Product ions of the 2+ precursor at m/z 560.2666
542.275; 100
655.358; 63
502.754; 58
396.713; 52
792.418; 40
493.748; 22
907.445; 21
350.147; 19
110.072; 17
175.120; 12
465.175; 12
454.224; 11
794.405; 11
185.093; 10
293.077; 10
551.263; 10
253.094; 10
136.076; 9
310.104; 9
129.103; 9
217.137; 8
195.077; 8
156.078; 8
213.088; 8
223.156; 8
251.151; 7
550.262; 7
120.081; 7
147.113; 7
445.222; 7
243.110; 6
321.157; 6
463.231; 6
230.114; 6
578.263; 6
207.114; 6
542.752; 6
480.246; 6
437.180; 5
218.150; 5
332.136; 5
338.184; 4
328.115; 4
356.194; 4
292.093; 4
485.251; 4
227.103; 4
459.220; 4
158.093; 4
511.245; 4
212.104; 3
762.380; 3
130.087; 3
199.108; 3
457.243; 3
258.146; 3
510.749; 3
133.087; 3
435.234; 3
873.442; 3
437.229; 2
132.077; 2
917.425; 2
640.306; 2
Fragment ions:
175.120	y1 +R
338.184	y2 +Y
485.251	y3 +F
542.275	y4 +G
655.358	y5 +I
792.418	y6 +H
396.713	y6 2+
907.445	y7 +D
454.224	y7 2+
502.754	y8 2+ +P
213.088	b2 +N[Deamidated]P
328.115	b3 +D
465.175	b4 +H
578.263	b5 +I
158.093	y1-NH3
321.157	y2-NH3
445.222	y7-H2O 2+
493.748	y8-H2O 2+
195.077	b2-H2O
310.104	b3-H2O
185.093	a2
437.180	a4
550.262	a5
551.263	p-H2O 2+
223.156	int HI-CO
251.151	int HI
253.094	int DH
350.147	int PDH
463.231	int PDHI
110.072	imm H
120.081	imm F
136.076	imm Y
Top hit: N[Deamidated]PDHIGFYR
Chance of being right: 99%
Could also be: n/a
Modified residues: deamidation on N1; Molecular formula: C51H70N14O15; Theoretical neutral mass: 1118.5145 Da; Error: +3.7 ppm; Protein: Glutamyl aminopeptidase (ENPEP, Q07075); Residues: 620-628; Precursor neutral mass: 1118.519 Da; Order not fixed by the main ion series: none

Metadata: The sample derives from Homo sapiens. How were the ions fragmented? By HCD.